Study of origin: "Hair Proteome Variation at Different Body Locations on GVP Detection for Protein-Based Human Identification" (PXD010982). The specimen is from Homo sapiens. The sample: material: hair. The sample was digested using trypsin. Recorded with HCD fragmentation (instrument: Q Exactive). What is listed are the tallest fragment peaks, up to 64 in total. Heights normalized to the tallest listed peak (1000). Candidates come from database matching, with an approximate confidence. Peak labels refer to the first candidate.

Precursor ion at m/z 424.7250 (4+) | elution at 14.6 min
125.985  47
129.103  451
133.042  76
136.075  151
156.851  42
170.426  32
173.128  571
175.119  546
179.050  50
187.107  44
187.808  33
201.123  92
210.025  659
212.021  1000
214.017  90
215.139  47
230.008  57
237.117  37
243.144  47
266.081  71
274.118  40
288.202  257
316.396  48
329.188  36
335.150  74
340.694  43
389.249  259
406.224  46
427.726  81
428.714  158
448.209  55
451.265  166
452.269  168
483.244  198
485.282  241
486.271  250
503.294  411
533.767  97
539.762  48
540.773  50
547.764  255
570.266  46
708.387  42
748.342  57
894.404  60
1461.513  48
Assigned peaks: y1 = 175.119 | y2 = 288.202 | y3 = 389.249 | y4 = 503.294 | b2 = 201.123 | b8(2+) = 483.244 | b9(2+) = 547.764 | y4-H2O = 485.282 | y4-NH3 = 486.271 | y4-H2O(2+) = 243.144 | a2 = 173.128 | internal TL = 215.139
Peptide call: SLKQNHEQEVNTLR
Posterior probability: 0.99
Elemental formula: C70H118N24O25
Monoisotopic mass: 1694.8700 Da
Mass error: +0.5 ppm
Share of listed intensity explained: 43%
Backbone bonds with an ion: 7 of 13
From protein: Keratin, type I cuticular Ha3-II (KRT33B, Q14525)
Position in protein: 189-202
Order not shown by the fragments: S1-L2, K3-Q8